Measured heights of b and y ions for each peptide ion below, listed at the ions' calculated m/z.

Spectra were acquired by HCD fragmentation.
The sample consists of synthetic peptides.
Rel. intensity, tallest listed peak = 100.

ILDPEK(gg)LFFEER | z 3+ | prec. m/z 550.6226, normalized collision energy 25
1082.563 | 3 [y7] / 1070.588 | 1 [b8] / 923.520 | 8 [b7] / 840.425 | 15 [y6] / 810.436 | 7 [b6] /
768.888 | 24 [y11^2] / 727.341 | 38 [y5] / 712.346 | 98 [y10^2] / 654.833 | 100 [y9^2] / 606.306 | 4 [y8^2] /
580.273 | 46 [y4] / 568.298 | 4 [b5] / 541.785 | 5 [y7^2] / 535.798 | 3 [b8^2] / 462.263 | 4 [b7^2] /
433.204 | 13 [y3] / 405.721 | 3 [b6^2] / 364.174 | 6 [y5^2] / 342.202 | 21 [b3] / 304.162 | 7 [y2] /
290.640 | 3 [y4^2] / 227.175 | 28 [b2] / 175.119 | 3 [y1]

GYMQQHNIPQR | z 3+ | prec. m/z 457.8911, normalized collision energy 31
892.475 | 22 [y7] / 764.416 | 37 [y6] / 627.357 | 39 [y5] / 576.291 | 39 [y9^2] / 513.314 | 22 [y4] /
510.770 | 3 [y8^2] / 446.741 | 2 [y7^2] / 400.230 | 100 [y3] / 382.712 | 16 [y6^2] / 303.178 | 6 [y2] /
221.092 | 14 [b2] / 200.619 | 3 [y3^2] / 175.119 | 42 [y1]

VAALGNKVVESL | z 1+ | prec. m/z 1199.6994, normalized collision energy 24
1100.631 | 3 [y11] / 1068.605 | 47 [b11] / 1029.594 | 16 [y10] / 981.573 | 90 [b10] / 958.557 | 10 [y9] /
852.530 | 94 [b9] / 845.473 | 17 [y8] / 788.451 | 7 [y7] / 753.462 | 100 [b8] / 674.408 | 10 [y6] /
654.393 | 37 [b7] / 526.298 | 7 [b6] / 355.234 | 3 [b4]

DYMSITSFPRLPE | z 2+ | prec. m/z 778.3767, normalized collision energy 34
1311.640 | 3 [b11] / 1277.656 | 5 [y11] / 1198.556 | 4 [b10] / 1146.615 | 34 [y10] / 1059.583 | 20 [y9] /
946.499 | 100 [y8] / 845.452 | 45 [y7] / 758.420 | 28 [y6] / 711.302 | 4 [b6] / 611.351 | 75 [y5] /
610.254 | 1 [b5] / 514.298 | 6 [y4] / 497.170 | 18 [b4] / 410.138 | 22 [b3] / 358.197 | 4 [y3] /
279.098 | 84 [b2] / 245.113 | 36 [y2] / 148.060 | 4 [y1]

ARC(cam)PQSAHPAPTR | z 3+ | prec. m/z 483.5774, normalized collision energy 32
908.416 | 11 [b8] / 836.437 | 2 [y8] / 771.357 | 48 [b7] / 749.405 | 1 [y7] / 700.320 | 7 [b6] /
678.368 | 7 [y6] / 613.287 | 4 [b5] / 541.309 | 100 [y5] / 538.756 | 4 [b10^2] / 531.278 | 3 [y10^2] /
503.238 | 1 [b9^2] / 454.711 | 17 [b8^2] / 444.257 | 7 [y4] / 388.176 | 3 [b3] / 386.182 | 2 [b7^2] /
373.219 | 15 [y3] / 350.663 | 3 [b6^2] / 339.688 | 7 [y6^2] / 307.147 | 2 [b5^2] / 271.158 | 13 [y5^2] /
228.146 | 2 [b2] / 175.119 | 5 [y1]

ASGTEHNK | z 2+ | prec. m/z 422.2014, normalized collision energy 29
772.358 | 45 [y7] / 685.326 | 95 [y6] / 628.305 | 23 [y5] / 527.257 | 23 [y4] / 398.215 | 37 [y3] /
386.683 | 100 [y7^2] / 343.167 | 41 [y6^2] / 314.656 | 17 [y5^2] / 261.156 | 40 [y2] / 159.076 | 47 [b2] /
147.113 | 34 [y1]

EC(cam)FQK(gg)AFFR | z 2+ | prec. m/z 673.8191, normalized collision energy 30
1057.558 | 81 [y7] / 910.489 | 70 [y6] / 782.431 | 84 [y5] / 609.298 | 15 [y8^2] / 565.208 | 4 [b4] /
540.293 | 100 [y4] / 529.283 | 17 [y7^2] / 469.256 | 56 [y3] / 455.748 | 5 [y6^2] / 437.149 | 7 [b3] /
322.187 | 41 [y2] / 290.081 | 39 [b2] / 175.119 | 31 [y1]

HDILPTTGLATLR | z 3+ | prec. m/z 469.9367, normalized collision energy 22
948.515 | 1 [b9] / 835.431 | 43 [b8] / 832.489 | 6 [y8] / 778.409 | 7 [b7] / 731.441 | 28 [y7] /
677.362 | 18 [b6] / 630.393 | 68 [y6] / 573.372 | 28 [y5] / 510.280 | 2 [b10^2] / 479.261 | 48 [b4] /
474.761 | 7 [b9^2] / 465.274 | 8 [y9^2] / 460.288 | 100 [y4] / 418.219 | 7 [b8^2] / 389.251 | 35 [y3] /
366.224 | 12 [y7^2] / 366.177 | 5 [b3] / 339.184 | 7 [b6^2] / 315.700 | 5 [y6^2] / 288.661 | 9 [b5^2] /
288.203 | 5 [y2] / 287.190 | 8 [y5^2] / 253.093 | 2 [b2] / 175.119 | 2 [y1]

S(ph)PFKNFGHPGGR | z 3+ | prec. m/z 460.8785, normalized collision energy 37
841.406 | 12 [y8] / 727.363 | 9 [y7] / 580.295 | 14 [y6] / 558.789 | 1 [y10^2] / 523.274 | 5 [y5] /
485.254 | 4 [y9^2] / 421.207 | 2 [y8^2] / 386.215 | 100 [y4] / 364.185 | 3 [y7^2] / 289.162 | 19 [y3] /
262.140 | 2 [y5^2] / 232.140 | 2 [y2] / 193.611 | 19 [y4^2] / 175.119 | 11 [y1]

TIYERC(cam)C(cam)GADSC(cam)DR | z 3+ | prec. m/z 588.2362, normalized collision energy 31
831.327 | 3 [y13^2] / 780.294 | 3 [y7] / 774.785 | 100 [y12^2] / 723.273 | 1 [y6] / 693.253 | 9 [y11^2] /
652.236 | 4 [y5] / 628.732 | 4 [y10^2] / 537.209 | 8 [y4] / 215.139 | 6 [b2] / 175.119 | 4 [y1]

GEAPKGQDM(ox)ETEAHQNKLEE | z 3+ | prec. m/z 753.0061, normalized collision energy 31
1097.522 | 13 [y9] / 1059.441 | 11 [b10] / 1000.455 | 25 [y17^2] / 990.958 | 30 [b18^2] / 968.480 | 41 [y8] /
934.416 | 32 [b17^2] / 897.442 | 26 [y7] / 887.881 | 30 [y15^2] / 870.368 | 31 [b16^2] / 813.347 | 11 [b15^2] /
783.363 | 25 [b8] / 760.384 | 35 [y6] / 664.310 | 12 [y11^2] / 645.269 | 9 [b12^2] / 632.325 | 19 [y5] /
599.789 | 18 [y10^2] / 580.748 | 9 [b11^2] / 518.282 | 11 [y4] / 484.743 | 26 [y8^2] / 465.703 | 10 [b9^2] /
449.225 | 32 [y7^2] / 390.187 | 14 [y3] / 277.103 | 27 [y2] / 258.108 | 41 [b3] / 187.071 | 100 [b2] /
148.060 | 31 [y1]